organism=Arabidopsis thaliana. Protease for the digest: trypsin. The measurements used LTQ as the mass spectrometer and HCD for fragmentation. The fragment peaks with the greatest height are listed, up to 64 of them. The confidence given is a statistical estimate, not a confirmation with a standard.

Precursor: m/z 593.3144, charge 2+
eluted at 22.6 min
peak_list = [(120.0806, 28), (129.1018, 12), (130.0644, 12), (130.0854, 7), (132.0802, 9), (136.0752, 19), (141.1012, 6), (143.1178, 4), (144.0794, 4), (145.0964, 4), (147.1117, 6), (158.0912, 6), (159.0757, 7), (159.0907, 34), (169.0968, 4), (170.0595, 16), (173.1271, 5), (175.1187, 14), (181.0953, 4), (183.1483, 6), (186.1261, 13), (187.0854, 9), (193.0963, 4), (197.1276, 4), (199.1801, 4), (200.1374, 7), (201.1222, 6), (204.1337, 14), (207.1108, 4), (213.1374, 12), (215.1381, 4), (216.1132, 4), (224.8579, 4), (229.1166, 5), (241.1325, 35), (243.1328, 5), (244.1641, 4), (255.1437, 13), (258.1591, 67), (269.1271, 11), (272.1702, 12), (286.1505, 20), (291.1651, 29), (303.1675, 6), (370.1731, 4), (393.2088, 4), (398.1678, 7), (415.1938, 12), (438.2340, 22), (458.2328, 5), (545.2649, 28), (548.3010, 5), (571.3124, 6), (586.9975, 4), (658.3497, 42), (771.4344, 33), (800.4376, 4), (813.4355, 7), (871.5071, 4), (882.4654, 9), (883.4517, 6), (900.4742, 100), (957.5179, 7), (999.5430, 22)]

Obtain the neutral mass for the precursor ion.
Mass (neutral) 1184.614 Da, computed as (m/z − 1.00728) × 2.

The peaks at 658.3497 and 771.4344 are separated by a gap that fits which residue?
Observed difference: 113.0847. Matching residue: leucine or isoleucine (L/I). Residue mass: 113.0841.

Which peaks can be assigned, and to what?
| m/z | ion |
|---|---|
| 175.12 | y1+ +R |
| 272.17 | y2+ +P |
| 458.23 | y3+ +E[Carbamidomethyl] |
| 545.26 | y4+ +S |
| 658.35 | y5+ +L |
| 771.43 | y6+ +I |
| 900.47 | y7+ +E |
| 999.54 | y8+ +V |
| 286.15 | b2+ +WV |
| 415.19 | b3+ +E |
| 158.09 | y1-NH3+ |
| 255.14 | y2-NH3+ |
| 882.47 | y7-H2O+ |
| 883.45 | y7-NH3+ |
| 258.16 | a2+ |
| 173.13 | LS-CO internal |
| 201.12 | LS internal |
| 215.14 | EI-CO internal |
| 229.12 | VE internal |
| 243.13 | EI internal |
| 159.09 | imm W |

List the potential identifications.
WVEILSE[Carbamidomethyl]PR
Assignment confidence: fairly high

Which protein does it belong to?
Catalase-3 (CAT3, Q42547), residues 450 to 458; it is shared, with other genes numbering 3.

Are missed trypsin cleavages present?
No site was missed.